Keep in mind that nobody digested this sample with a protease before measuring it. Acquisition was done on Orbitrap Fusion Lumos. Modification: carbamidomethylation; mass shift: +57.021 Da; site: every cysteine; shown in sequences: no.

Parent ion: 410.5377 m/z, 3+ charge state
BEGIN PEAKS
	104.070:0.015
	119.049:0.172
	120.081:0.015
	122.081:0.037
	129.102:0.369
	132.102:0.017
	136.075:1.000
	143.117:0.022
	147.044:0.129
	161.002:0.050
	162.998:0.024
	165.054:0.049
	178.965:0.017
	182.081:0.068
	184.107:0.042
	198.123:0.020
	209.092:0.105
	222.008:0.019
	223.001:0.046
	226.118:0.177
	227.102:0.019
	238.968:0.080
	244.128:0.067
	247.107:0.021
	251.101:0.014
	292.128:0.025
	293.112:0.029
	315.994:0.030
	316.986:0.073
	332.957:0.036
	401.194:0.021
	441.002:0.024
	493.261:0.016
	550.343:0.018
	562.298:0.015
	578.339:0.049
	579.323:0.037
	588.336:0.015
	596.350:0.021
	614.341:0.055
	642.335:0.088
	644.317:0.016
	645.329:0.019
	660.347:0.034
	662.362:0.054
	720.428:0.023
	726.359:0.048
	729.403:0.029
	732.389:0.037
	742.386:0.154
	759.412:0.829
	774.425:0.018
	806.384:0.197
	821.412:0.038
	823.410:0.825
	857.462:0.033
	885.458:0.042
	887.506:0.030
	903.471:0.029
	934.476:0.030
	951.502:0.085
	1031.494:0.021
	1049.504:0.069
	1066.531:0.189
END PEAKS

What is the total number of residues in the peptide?
Number of residues: 9.

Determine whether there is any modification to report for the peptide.
Yes (oxidation on M5).

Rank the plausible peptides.
1. YDKPM[Oxidation]RIQY - confident, 99%

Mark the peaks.
182.081 y1, 579.323 y4, 726.359 y5, 823.410 y6, 951.502 y7, 1066.531 y8, 292.128 y2-18, 293.112 y2-17, 562.298 y4-17, 662.362 y5-64, 759.412 y6-64, 806.384 y6-17, 887.506 y7-64, 934.476 y7-17, 1049.504 y8-17, 1031.494 b8-17, 251.101 a2, 244.128 internal-DK, 401.194 internal-PM[Oxidation]R, 642.335 internal-PM[Oxidation]RIQ, 136.075 Imm-Y

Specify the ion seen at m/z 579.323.
Ion y4 is the peak at m/z 579.323: the last 4 residues (RIQY), charge 1+.

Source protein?
U1 small nuclear ribonucleoprotein A (SNRPA, P09012, Homo sapiens), residues 78 to 86.

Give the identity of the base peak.
That's Imm-Y at m/z 136.075, in other words the immonium ion of tyrosine.